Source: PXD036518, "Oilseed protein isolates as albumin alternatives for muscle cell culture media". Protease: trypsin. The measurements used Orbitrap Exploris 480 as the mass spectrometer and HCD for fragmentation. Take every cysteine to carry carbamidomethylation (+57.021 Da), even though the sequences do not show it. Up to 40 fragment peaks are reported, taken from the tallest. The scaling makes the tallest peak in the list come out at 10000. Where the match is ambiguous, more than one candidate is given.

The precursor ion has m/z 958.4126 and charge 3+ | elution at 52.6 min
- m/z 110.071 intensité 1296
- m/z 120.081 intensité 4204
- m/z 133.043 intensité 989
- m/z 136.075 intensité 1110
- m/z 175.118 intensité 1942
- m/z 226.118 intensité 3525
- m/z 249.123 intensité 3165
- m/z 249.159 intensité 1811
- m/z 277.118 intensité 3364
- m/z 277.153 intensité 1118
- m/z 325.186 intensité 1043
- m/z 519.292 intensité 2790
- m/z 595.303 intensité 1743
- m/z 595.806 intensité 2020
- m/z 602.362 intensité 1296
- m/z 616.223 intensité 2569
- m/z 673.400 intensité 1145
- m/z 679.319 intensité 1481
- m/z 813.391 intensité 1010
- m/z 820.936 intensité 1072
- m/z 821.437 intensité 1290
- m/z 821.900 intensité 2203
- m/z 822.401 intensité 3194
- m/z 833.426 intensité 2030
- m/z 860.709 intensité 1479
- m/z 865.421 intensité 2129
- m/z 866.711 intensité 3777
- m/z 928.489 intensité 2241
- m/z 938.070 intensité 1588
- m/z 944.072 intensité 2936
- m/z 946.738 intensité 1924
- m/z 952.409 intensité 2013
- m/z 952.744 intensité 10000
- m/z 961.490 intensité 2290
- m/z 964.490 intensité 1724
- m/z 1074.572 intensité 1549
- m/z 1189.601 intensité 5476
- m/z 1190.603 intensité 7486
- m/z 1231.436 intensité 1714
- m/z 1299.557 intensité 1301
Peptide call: FEAGQMEVWDHTSNELQCAGVTVAR and a calcium ion in place of two protons (+37.947 Da), position not fixed by the fragments
Confidence: 40%
Could also be: anything else (60%)
Assigned peaks: 110.071 (H immonium) | 120.081 (F immonium) | 133.043 (C(cam) immonium) | 175.118 (y1) | 249.123 (a2) | 277.118 (b2) | 602.362 (y6) | 673.400 (y7) | 813.391 (y15-NH3++) | 821.900 (y15++) | 822.401 (y15++ isotope) | 833.426 (y8) | 952.409 (prec-H2O+++) | 952.744 (prec-NH3+++) | 961.490 (y9) | 1074.572 (y10) | 1231.436 (b10)